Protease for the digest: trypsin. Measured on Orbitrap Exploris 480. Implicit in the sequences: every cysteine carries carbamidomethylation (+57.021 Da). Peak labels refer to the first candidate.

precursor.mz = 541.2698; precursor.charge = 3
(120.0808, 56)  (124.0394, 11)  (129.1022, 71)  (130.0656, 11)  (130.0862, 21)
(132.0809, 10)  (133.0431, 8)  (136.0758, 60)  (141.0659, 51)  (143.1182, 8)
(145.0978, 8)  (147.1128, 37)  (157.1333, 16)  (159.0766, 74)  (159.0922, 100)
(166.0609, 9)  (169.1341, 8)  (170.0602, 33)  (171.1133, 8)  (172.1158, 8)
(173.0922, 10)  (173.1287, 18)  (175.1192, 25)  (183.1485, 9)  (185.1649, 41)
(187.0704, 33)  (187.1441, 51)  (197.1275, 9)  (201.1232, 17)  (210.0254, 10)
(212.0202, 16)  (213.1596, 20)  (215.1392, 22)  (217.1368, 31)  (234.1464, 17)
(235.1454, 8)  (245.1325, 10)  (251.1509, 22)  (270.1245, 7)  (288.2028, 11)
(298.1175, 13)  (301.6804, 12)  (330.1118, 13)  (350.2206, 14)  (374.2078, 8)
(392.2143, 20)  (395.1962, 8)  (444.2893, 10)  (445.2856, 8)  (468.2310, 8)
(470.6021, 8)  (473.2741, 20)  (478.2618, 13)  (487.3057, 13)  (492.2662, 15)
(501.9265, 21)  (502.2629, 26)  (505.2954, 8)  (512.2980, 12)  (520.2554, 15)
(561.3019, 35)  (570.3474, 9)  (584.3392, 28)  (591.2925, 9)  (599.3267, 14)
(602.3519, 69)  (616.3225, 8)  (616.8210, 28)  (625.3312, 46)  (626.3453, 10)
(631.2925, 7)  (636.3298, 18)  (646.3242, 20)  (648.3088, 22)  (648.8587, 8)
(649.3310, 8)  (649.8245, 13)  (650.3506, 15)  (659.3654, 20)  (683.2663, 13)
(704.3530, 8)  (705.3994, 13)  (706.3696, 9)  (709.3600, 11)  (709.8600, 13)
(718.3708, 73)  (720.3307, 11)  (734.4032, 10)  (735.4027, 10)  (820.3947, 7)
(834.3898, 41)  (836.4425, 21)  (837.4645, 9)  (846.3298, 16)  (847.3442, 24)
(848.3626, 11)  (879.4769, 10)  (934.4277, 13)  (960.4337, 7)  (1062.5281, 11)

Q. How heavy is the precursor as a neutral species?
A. The m/z less the proton mass (1.00728), all multiplied by 3, is 1620.788 Da.

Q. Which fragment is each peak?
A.
y3-H2O 2+: 159.0922
a2: 159.0766
y12 2+: 718.3708
y1-H2O: 129.1022
y6: 602.3519
imm(F): 120.0808
y11 2+: 625.3312
y1: 147.1128
y10 2+: 561.3019
b2: 187.0704
y11-NH3 2+: 616.8210
y6-H2O: 584.3392
y9-NH3 2+: 502.2629
y1-NH3: 130.0862
y4: 392.2143
y2: 234.1464
int(TRFD): 520.2554
y12-NH3 2+: 709.8600
y6 2+: 301.6804
y12-H2O 2+: 709.3600
y11-H2O 2+: 616.3225
y5: 505.2954
y4-H2O: 374.2078

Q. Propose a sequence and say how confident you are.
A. GEWQTRFDPLGTSK [99%]